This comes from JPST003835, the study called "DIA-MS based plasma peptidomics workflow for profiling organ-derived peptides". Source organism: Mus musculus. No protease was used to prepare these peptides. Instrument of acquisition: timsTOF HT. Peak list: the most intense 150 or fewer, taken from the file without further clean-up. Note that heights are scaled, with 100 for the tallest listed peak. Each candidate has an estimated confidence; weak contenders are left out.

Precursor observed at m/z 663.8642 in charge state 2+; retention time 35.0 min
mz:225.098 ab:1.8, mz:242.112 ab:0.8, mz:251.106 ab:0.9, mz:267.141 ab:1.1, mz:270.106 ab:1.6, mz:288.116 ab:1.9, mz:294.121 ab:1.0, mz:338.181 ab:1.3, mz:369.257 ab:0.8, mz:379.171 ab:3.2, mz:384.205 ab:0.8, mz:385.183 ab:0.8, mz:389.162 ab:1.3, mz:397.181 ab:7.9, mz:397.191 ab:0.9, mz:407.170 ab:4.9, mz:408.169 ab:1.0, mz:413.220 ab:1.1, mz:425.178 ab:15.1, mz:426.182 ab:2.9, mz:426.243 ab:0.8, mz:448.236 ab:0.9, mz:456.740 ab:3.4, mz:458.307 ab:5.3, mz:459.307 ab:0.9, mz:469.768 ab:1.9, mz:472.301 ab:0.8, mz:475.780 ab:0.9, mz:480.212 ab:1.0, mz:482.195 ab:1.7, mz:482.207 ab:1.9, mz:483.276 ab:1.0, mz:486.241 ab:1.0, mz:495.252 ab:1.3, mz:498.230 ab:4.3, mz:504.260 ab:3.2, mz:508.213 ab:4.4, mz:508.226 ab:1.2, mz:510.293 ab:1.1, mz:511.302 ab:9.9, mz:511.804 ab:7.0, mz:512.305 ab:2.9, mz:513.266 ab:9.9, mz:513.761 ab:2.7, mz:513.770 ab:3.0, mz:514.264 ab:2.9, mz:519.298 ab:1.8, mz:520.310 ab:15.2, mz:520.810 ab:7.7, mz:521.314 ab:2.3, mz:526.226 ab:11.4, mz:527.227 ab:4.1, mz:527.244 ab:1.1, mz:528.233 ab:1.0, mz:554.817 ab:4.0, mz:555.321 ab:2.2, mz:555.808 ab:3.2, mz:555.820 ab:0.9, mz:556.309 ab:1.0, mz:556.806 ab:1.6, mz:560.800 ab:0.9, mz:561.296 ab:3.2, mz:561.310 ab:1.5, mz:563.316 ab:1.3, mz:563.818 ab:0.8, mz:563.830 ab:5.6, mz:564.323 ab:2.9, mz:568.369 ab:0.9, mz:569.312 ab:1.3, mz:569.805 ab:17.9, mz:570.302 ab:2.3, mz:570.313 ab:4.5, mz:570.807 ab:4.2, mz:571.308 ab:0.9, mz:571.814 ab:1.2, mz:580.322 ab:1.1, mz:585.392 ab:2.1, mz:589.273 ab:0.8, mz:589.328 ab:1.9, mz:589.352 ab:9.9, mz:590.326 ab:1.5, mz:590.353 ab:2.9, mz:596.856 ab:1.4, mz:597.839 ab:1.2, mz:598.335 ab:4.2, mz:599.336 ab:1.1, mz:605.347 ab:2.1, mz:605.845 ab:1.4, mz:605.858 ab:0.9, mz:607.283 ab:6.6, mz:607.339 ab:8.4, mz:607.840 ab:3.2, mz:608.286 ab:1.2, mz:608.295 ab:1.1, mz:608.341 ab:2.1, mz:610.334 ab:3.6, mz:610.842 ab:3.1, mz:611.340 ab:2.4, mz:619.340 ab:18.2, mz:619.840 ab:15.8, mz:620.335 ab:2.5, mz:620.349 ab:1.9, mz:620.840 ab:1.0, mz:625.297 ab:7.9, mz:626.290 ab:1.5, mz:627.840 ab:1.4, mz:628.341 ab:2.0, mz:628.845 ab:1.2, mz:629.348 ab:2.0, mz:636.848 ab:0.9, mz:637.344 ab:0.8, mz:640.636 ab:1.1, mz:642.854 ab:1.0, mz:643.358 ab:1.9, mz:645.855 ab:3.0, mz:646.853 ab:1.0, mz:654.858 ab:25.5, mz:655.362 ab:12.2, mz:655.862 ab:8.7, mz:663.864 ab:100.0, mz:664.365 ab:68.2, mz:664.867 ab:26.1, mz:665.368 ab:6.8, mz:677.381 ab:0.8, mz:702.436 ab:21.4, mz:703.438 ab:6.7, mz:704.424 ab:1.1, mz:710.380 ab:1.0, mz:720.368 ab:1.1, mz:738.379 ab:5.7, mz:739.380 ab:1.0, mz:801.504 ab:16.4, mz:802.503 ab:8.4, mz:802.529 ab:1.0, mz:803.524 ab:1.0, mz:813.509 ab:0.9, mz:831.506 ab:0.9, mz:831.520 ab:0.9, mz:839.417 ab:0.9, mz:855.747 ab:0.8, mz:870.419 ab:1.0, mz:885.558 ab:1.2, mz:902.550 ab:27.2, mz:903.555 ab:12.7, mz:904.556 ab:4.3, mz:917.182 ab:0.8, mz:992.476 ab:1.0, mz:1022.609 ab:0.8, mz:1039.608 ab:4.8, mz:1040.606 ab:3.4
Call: (+42.01)-ASSHTVLMRLVA
Posterior probability: 99%
Could also be: none found
Modifications: acetylation on the N-terminus
Monoisotopic mass: 1325.7126 Da
Precursor mass error: +1.0 ppm
Taxon: Mus musculus
Order not fixed by the main ion series: none
Interpreted peaks:
ion	m/z
precursor^2+	663.864
precursor^2+ 13C	664.365
y(8)	902.550
precursor^2+ 13C2	664.867
precursor-18^2+	654.858
y(6)	702.436
b(11)^2+	619.340
b(10)^2+	569.805
y(7)	801.504
b(11)^2+ 13C	619.840
y(9)^2+	520.310
b(4)	425.178
y(8) 13C	903.555
precursor-18^2+ 13C	655.362
b(5)	526.226
y(9)-18^2+	511.302
y(5)	589.352
b(9)^2+	513.266
precursor-18^2+ 13C2	655.862
y(7) 13C	802.503
y(11)^2+	607.339
a(4)	397.181
b(6)	625.297
y(9)^2+ 13C	520.810
y(9)-18^2+ 13C	511.804
precursor^2+ 13C3	665.368
y(6) 13C	703.438
b(6)-18	607.283
b(7)	738.379
y(10)^2+	563.830
y(4)	458.307
b(4)-18	407.170
y(9)	1039.608
b(5)-18	508.213
y(8) 13C2	904.556
a(5)	498.230
y(11)-18^2+	598.335
b(5) 13C	527.227
y(10)-18^2+	554.817
b(11)-18^2+	610.334
y(9) 13C	1040.606
b(9)-18^2+	504.260
b(10)-17^2+	561.296
y(11)^2+ 13C	607.840
b(9)^2+ 13C	513.770
y(9)-18^2+ 13C2	512.305
b(4) 13C	426.182
y(5) 13C	590.353
b(10)^2+ 13C	570.302
y(9)^2+ 13C2	521.314
y(10)-18^2+ 13C	555.321
y(11)^2+ 13C2	608.341
b(3)	288.116
internal SH	225.098
b(3)-18	270.106
internal HTV	338.181
b(6)-18 13C	608.286
b(7)-18	720.368
b(5) 13C2	528.233
b(4)-18 13C	408.169
b(7) 13C	739.380
a(7)	710.380
b(10)-18^2+	560.800
y(4) 13C	459.307
y(10)-18^2+ 13C2	555.820